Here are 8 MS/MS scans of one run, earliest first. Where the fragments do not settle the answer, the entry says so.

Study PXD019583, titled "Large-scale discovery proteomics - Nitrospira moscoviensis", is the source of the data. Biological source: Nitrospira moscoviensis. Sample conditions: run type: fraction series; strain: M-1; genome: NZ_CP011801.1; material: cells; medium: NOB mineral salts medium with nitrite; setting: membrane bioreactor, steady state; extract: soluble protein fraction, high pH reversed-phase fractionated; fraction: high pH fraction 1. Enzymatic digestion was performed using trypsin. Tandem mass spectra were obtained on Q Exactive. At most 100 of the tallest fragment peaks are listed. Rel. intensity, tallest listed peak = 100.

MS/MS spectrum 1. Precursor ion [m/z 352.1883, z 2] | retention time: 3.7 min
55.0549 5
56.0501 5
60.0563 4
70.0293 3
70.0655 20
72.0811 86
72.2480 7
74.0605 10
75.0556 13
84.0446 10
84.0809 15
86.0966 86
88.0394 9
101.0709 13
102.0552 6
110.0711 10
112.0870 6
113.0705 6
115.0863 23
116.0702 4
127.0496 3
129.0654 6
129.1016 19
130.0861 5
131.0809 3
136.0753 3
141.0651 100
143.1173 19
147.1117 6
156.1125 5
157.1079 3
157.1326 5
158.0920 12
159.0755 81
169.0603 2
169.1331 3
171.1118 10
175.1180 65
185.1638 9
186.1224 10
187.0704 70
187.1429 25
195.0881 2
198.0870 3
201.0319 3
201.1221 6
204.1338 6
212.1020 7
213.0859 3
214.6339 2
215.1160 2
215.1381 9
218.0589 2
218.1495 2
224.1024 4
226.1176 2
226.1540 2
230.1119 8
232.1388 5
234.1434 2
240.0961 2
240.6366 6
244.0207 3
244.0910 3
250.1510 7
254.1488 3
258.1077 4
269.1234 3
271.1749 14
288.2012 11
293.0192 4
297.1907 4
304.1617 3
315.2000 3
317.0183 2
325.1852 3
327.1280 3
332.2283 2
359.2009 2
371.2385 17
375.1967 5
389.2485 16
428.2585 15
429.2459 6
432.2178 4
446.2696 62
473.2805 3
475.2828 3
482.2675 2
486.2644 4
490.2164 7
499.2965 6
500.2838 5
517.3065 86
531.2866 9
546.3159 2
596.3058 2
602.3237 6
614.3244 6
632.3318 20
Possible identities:
1. ADAGTIR	very high
Matched intensity: 55%
Bonds covered: 6 of 6
Protein: Nucleoside diphosphate kinase (ndk, A0A0K2GCA5)
Protein positions: 97-103
Residues whose order the peaks leave open: none
Interpreted peaks:
175.1180 y1
288.2012 y2
389.2485 y3
446.2696 y4
517.3065 y5
632.3318 y6
187.0704 b2
258.1077 b3
157.1079 y1-18
158.0920 y1-17
271.1749 y2-17
371.2385 y3-18
428.2585 y4-18
429.2459 y4-17
214.6339 y4-18^2
499.2965 y5-18
500.2838 y5-17
250.1510 y5-18^2
614.3244 y6-18
169.0603 b2-18
240.0961 b3-18
159.0755 a2
230.1119 a3
101.0709 internal AG-28
129.0654 internal AG
187.1429 internal TI-28
215.1381 internal TI
244.0910 internal DAG
74.0605 immonium T
86.0966 immonium L/I
88.0394 immonium D
112.0870 immonium R-17

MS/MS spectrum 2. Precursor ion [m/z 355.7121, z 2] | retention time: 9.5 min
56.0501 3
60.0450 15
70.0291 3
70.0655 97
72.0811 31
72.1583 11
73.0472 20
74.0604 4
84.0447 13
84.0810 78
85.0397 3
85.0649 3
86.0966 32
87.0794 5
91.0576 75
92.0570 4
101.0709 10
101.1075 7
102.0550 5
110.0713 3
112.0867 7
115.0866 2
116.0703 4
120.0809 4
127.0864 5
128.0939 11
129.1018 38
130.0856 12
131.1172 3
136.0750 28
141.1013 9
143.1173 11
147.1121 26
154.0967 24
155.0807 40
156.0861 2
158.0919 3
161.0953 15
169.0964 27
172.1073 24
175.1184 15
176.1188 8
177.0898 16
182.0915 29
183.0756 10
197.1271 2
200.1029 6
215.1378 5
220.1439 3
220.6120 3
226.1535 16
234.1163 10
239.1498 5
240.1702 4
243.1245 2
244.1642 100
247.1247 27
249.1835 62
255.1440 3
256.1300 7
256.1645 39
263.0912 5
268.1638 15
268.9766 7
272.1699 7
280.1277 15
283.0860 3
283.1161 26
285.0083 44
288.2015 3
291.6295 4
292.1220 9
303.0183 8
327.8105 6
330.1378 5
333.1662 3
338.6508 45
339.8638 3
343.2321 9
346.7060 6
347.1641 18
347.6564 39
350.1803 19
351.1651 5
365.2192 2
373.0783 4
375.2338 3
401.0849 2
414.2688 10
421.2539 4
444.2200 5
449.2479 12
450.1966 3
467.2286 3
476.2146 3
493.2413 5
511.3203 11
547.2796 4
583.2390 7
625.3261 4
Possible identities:
1. QAPAVPK	moderate
Interpreted peaks:
147.1121 y1
244.1642 y2
343.2321 y3
414.2688 y4
511.3203 y5
256.1645 y5^2
200.1029 b2
129.1018 y1-18
130.0856 y1-17
226.1535 y2-18
182.0915 b2-18
183.0756 b2-17
280.1277 b3-17
350.1803 b4-18
351.1651 b4-17
449.2479 b5-18
547.2796 b6-17
101.0709 a1
172.1073 a2
346.7060 p-18^2
268.1638 internal PAV
365.2192 internal PAVP
70.0655 immonium P
72.0811 immonium V
84.0447 immonium Q-17
84.0810 immonium K-17
101.1075 immonium K

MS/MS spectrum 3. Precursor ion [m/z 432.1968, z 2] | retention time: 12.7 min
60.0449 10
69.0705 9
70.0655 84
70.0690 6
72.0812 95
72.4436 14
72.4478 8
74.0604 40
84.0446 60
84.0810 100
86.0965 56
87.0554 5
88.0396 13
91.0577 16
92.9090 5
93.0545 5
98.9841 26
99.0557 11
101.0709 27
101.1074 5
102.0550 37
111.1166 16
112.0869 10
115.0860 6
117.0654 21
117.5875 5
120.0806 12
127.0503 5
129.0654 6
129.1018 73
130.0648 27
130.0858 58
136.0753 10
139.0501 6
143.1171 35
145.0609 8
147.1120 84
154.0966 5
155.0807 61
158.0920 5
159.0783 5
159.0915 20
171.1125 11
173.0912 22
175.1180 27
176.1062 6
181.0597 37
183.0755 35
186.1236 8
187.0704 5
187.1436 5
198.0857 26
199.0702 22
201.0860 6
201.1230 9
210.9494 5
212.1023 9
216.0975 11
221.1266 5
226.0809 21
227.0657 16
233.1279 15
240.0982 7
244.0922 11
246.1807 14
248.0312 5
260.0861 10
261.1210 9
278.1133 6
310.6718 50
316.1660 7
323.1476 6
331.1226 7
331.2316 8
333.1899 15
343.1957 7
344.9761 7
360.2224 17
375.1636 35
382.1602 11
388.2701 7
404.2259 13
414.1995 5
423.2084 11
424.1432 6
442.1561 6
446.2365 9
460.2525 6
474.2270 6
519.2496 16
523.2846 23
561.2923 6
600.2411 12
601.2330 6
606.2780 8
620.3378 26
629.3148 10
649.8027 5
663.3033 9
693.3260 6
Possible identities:
1. EAGSDAWK	high
Matched intensity: 33%
Bonds covered: 6 of 7
Protein: aldehyde dehydrogenase (NAD(+)) (NITMOv2_4411, A0A0K2GIL8)
Protein positions: 475-482
Residues whose order the peaks leave open: E1-A2
Interpreted peaks:
147.1120 y1
333.1899 y2
404.2259 y3
519.2496 y4
606.2780 y5
663.3033 y6
201.0860 b2
129.1018 y1-18
130.0858 y1-17
316.1660 y2-17
323.1476 y6-18^2
183.0755 b2-18
240.0982 b3-18
442.1561 b5-18
102.0550 a1
173.0912 a2
60.0449 immonium S
84.0446 immonium E-18
84.0810 immonium K-17
88.0396 immonium D
101.1074 immonium K
159.0915 immonium W

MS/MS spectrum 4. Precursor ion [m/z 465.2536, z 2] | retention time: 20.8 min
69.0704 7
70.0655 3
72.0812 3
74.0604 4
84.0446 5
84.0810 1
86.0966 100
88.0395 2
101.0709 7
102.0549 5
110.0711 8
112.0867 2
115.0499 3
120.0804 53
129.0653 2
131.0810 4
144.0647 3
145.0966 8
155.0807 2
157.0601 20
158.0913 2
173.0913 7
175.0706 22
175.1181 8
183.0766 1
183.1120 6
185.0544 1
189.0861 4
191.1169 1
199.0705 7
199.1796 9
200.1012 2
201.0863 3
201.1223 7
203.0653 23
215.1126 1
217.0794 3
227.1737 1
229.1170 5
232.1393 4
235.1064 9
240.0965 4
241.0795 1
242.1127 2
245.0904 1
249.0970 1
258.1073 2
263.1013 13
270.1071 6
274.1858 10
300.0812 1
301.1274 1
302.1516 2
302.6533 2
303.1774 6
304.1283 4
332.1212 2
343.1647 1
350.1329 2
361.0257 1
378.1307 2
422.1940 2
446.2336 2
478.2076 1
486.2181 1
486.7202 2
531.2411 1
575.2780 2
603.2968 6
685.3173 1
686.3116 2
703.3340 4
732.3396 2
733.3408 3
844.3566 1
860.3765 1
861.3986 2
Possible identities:
1. LIQEGDVR	moderate
Interpreted peaks:
175.1181 y1
274.1858 y2
446.2336 y4
575.2780 y5
703.3340 y6
227.1737 b2
158.0913 y1-17
685.3173 y6-18
686.3116 y6-17
343.1647 y6-18^2
199.1796 a2
72.0812 immonium V
84.0446 immonium E-18
86.0966 immonium L/I
88.0395 immonium D
101.0709 immonium Q
102.0549 immonium E
112.0867 immonium R-17

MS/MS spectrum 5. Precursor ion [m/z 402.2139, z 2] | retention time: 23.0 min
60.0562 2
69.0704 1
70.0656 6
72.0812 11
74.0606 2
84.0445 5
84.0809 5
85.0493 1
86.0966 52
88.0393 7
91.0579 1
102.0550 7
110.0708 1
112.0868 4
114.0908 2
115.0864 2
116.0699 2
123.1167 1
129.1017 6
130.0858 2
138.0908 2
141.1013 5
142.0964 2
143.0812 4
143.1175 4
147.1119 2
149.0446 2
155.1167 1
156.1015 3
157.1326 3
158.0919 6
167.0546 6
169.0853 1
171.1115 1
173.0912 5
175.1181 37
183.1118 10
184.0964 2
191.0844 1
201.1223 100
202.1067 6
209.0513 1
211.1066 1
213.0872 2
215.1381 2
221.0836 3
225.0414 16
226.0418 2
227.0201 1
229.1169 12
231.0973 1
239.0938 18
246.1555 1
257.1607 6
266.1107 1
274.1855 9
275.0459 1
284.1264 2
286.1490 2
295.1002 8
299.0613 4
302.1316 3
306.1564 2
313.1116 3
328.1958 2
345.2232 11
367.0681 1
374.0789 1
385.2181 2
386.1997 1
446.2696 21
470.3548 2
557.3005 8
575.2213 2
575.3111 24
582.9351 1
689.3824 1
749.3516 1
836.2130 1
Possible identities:
1. DLETAVR	high
Matched intensity: 68%
Bonds covered: 5 of 6
Residues whose order the peaks leave open: D1-L2
Interpreted peaks:
175.1181 y1
274.1855 y2
345.2232 y3
446.2696 y4
575.3111 y5
229.1169 b2
158.0919 y1-17
257.1607 y2-17
328.1958 y3-17
557.3005 y5-18
211.1066 b2-18
88.0393 a1
201.1223 a2
143.1175 internal AV-28
171.1115 internal AV
173.0912 internal TA
213.0872 internal ET-18
231.0973 internal ET
302.1316 internal ETA
72.0812 immonium V
74.0606 immonium T
84.0445 immonium E-18
86.0966 immonium L/I
102.0550 immonium E
112.0868 immonium R-17
85.0493 immonium E-18 iso1

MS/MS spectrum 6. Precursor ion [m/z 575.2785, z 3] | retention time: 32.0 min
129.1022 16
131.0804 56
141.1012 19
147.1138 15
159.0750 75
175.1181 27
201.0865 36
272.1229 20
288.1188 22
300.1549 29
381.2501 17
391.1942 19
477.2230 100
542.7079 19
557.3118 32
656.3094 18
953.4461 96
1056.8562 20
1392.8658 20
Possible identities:
1. SAEAIEGIPAEQHSER	high
Matched intensity: 76%
Bonds covered: 6 of 15
Protein: histidine kinase (NITMOv2_2688, A0A0K2GDR7)
Protein positions: 568-583
Residues whose order the peaks leave open: S1-A2, A4-I8, P9-E11, Q12-H13, S14-E15
Interpreted peaks:
175.1181 y1
391.1942 y3
656.3094 y5
953.4461 y8
477.2230 y8^2
159.0750 b2
288.1188 b3
131.0804 a2
201.0865 internal AE
272.1229 internal AEA
300.1549 internal IEG

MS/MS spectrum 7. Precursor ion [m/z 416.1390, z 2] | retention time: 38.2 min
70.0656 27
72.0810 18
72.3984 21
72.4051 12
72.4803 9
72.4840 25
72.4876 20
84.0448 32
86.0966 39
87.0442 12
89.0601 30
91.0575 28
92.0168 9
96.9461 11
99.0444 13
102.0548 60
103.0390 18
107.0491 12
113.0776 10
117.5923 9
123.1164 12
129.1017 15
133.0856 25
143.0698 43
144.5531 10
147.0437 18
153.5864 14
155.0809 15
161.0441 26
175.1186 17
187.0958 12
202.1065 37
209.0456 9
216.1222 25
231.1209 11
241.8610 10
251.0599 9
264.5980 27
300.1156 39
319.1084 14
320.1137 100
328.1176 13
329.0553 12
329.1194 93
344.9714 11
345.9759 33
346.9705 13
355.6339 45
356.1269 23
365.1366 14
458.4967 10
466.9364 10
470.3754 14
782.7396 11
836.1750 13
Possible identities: no peptide assigned

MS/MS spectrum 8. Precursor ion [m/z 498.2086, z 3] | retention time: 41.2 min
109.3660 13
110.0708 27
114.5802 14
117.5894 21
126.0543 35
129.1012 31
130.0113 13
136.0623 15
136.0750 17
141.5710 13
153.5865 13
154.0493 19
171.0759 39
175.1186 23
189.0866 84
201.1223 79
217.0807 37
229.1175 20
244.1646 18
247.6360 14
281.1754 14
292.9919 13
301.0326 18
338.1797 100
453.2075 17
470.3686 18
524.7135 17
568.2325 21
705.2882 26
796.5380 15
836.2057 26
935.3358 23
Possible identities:
1. SEDLLDDHDDYR	very high
Matched intensity: 58%
Bonds covered: 8 of 11
Protein: Uncharacterized protein (NITMOv2_1336, A0A0K2GA63)
Protein positions: 140-151
Residues whose order the peaks leave open: S1-E2, D3-L4
Interpreted peaks:
175.1186 y1
338.1797 y2
453.2075 y3
568.2325 y4
705.2882 y5
935.3358 y7
524.7135 y8^2
217.0807 b2
189.0866 a2
201.1223 internal DL-28
229.1175 internal DL
110.0708 immonium H
136.0750 immonium Y